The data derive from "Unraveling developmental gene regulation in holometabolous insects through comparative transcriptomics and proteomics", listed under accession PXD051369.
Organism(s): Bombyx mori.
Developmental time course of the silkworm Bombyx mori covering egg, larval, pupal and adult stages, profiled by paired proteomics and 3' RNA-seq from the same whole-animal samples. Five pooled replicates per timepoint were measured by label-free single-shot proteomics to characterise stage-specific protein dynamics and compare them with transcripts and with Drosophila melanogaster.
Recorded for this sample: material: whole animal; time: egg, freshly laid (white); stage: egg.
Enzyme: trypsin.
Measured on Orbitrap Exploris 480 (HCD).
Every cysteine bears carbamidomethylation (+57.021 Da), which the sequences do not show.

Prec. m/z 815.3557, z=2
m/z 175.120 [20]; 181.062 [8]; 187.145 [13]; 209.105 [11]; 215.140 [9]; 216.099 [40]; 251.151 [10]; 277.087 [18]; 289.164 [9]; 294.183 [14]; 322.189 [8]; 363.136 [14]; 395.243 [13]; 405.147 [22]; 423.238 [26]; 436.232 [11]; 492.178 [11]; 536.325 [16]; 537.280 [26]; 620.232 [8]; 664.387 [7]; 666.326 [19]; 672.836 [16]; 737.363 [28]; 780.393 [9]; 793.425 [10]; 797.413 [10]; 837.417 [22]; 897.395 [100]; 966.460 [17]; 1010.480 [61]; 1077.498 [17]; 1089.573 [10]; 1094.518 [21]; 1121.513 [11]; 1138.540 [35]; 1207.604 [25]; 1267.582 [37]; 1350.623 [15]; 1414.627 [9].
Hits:
1. SQM[+15.9949]EQICAETFNR - secure
PTMs: oxidation on M3
Mass error: +2.8 ppm
Share of listed intensity explained: 62%
Protein: 97 kDa heat shock protein (101745384, A0A8R2C6R9)
Taxon: Bombyx mori
Residues whose order the peaks leave open: S1-Q2
Assignments: y(1) (175.120) | b(2) (216.099) | M[+15.9949]E internal (277.087) | y(2) (289.164) | b(3) (363.136) | QM[+15.9949]E internal (405.147) | y(3) (436.232) | b(4) (492.178) | y(4) (537.280) | y(5) (666.326) | y(6) (737.363) | y(7) (897.395) | y(8) (1010.480) | y(9)-NH3 (1121.513) | y(9) (1138.540) | y(10) (1267.582) | y(11)-CH4SO (1350.623) | y(11) (1414.627)
Probably co-isolated: TLAHLQEGPSSGSAFK [z=2] - b(2) (215.140) | y(2) (294.183) | b(4) (423.238) | b(5) (536.325) | y(8) (780.393) | b(7) (793.425) | y(9) (837.417) | y(10) (966.460) | y(11) (1094.518) | y(12) (1207.604)